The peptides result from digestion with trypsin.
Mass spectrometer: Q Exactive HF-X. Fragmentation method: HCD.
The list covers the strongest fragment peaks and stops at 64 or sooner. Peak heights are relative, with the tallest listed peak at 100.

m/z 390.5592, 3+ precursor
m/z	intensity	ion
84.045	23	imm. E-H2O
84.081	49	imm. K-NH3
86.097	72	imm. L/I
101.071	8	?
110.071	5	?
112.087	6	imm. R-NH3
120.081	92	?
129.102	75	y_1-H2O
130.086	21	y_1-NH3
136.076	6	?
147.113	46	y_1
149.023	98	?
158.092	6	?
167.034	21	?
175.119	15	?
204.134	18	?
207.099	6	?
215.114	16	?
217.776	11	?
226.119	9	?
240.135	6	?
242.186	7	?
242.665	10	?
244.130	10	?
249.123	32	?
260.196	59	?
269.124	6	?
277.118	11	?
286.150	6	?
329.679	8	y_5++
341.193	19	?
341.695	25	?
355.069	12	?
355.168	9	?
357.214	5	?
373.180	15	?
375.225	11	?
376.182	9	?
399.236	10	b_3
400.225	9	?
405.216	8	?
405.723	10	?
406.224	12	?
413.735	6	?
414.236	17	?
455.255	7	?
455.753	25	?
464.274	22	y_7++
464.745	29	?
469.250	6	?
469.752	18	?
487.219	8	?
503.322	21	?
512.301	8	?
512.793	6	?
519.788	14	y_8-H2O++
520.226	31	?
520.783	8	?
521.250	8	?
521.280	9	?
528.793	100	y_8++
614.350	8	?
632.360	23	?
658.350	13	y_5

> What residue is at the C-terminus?
Lysine (K)

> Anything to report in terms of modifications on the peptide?
No modifications to list.

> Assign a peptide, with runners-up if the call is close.
  IERIPEREK, near certain, 99%